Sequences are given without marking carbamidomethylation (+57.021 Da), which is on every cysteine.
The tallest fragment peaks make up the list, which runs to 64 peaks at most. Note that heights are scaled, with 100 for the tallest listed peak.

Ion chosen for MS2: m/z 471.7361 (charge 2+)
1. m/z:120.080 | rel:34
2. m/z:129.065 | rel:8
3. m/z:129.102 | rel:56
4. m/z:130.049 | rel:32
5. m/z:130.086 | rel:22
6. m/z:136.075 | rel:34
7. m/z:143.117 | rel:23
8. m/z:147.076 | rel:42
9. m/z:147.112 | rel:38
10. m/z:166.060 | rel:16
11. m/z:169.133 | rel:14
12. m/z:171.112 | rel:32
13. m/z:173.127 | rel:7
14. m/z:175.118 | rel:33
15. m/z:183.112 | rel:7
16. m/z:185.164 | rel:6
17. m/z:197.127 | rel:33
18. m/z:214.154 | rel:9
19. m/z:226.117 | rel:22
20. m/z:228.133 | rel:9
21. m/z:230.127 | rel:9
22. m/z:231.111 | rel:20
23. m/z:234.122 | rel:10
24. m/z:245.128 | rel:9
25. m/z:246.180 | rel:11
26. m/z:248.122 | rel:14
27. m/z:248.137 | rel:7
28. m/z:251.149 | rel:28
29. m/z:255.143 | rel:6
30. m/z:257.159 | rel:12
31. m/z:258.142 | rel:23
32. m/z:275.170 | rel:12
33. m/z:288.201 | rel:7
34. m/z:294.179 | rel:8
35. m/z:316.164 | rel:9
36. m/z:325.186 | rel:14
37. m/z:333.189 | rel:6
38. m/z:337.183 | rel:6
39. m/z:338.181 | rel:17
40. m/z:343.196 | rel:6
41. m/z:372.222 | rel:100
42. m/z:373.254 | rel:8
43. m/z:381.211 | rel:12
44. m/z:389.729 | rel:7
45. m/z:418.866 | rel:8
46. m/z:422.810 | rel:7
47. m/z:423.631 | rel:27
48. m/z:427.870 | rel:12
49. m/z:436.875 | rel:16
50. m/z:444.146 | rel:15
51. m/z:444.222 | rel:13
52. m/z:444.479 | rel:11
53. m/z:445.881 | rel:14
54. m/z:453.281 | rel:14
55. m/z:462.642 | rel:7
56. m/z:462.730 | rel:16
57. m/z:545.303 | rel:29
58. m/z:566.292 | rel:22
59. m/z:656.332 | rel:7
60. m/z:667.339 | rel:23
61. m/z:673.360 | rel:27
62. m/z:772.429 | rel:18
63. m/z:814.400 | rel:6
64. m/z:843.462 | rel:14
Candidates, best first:
1) QFTGQSFK - near certain
Modifications: none; Elemental formula: C43H63N11O13; Mass error: -3.2 ppm; Matched intensity: 22%; Cleavages seen: 7 of 7; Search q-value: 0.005; Protein: Titin (Ttn, A2ASS6); Precursor neutral mass: 941.458 Da; Peptide ends: one end was not made by the enzyme
Explained peaks:
m/z 120.080: imm F
m/z 129.102: y1-H2O
m/z 130.086: y1-NH3
m/z 147.112: y1
m/z 248.137: a2
m/z 255.143: y4^2+
m/z 294.179: y2
m/z 381.211: y3
m/z 462.730: prec-H2O^2+
m/z 566.292: y5
m/z 667.339: y6
m/z 814.400: y7

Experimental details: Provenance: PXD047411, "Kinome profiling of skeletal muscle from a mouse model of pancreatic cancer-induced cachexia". The sample under study is from Mus musculus. The study examines how pancreatic cancer-induced cachexia changes the active kinome of skeletal muscle. Mice received orthotopic pancreatic cancer cells or a sham surgery. Quadriceps muscle was collected when tumour-bearing mice showed cachexia and was profiled by kinase inhibitor bead enrichment and LC-MS/MS. Sample conditions: strain: C57BL/6J; material: quadriceps muscle; extract: multiplexed kinase inhibitor bead enrichment. The peptides result from digestion with trypsin. Mass spectrometer Q Exactive HF, fragmentation HCD.